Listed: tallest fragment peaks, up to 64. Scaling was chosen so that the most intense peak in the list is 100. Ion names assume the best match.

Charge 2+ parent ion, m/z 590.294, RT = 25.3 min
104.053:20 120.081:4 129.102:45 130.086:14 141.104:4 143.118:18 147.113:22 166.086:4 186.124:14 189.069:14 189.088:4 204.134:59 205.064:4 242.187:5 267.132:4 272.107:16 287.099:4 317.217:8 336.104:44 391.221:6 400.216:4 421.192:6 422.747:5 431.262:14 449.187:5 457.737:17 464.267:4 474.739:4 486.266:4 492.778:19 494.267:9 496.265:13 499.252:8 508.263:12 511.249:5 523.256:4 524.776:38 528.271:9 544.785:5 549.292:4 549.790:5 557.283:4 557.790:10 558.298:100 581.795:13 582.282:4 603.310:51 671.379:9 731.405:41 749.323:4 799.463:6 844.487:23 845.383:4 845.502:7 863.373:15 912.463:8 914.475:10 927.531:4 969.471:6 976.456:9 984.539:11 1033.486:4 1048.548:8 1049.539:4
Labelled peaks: 147.113 (y1), 204.134 (y2), 317.217 (y3), 431.262 (y4), 603.310 (y6), 731.405 (y7), 844.487 (y8), 422.747 (y8^2+), 496.265 (y9^2+), 1048.548 (y10), 524.776 (y10^2+), 189.069 (b2), 336.104 (b3), 449.187 (b4), 863.373 (b8), 976.456 (b9), 1033.486 (b10), 129.102 (y1-H2O), 130.086 (y1-NH3), 186.124 (y2-H2O), 927.531 (y9-CH4SO), 464.267 (y9-CH4SO^2+), 492.778 (y10-CH4SO^2+), 272.107 (b3-CH4SO), 912.463 (b9-CH4SO), 421.192 (a4), 558.298 (parent-CH4SO^2+), 205.064 (GM(ox) internal), 242.187 (LK internal), 287.099 (GDN internal), 104.053 (immonium M)
Best match: MGM(ox)LKGDNLGK (very strong, 99%)
Modified residues: oxidation on M3; Elemental formula: C48H86N14O16S2; Intensity explained: 74%; Bond coverage: 9 of 10; Precursor neutral mass: 1178.573 Da; Residues the ladder does not order: G6-D7

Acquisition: Species of origin: Homo sapiens. Note that fragmentation was by HCD.